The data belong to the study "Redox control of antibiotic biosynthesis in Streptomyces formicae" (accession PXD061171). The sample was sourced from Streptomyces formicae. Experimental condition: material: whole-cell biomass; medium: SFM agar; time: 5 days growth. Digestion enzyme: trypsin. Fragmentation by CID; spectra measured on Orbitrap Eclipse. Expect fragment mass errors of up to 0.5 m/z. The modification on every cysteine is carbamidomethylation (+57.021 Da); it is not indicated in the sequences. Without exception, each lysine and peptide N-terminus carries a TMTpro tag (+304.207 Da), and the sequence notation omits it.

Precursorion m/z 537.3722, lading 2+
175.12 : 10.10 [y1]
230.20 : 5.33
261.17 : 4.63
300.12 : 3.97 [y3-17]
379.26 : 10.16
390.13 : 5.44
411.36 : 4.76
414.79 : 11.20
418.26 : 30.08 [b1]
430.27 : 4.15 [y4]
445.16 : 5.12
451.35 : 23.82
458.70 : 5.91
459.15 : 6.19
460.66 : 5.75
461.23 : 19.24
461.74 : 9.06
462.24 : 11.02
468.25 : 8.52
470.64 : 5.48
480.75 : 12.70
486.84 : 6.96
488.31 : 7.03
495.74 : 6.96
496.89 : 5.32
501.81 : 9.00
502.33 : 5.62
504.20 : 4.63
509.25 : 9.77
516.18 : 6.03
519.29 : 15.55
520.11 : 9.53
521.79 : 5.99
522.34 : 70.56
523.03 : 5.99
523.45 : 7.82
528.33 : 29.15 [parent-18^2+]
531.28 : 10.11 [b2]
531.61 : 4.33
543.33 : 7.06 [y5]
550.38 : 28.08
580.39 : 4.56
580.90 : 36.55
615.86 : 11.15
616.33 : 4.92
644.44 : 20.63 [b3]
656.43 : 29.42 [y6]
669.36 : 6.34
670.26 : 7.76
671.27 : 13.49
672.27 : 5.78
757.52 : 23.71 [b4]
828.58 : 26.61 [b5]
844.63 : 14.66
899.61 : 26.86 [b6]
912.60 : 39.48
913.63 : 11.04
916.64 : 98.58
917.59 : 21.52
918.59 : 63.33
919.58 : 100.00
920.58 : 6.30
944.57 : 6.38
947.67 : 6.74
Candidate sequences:
1. LLLLAAR: 90%
2. IILLAAR: 5%
The sequence fits with Ile and with Leu.
Modified residues: only the fixed ones
Matched intensity: 21%
Cleavages seen: 6 of 6
Precursor neutral mass: 1072.730 Da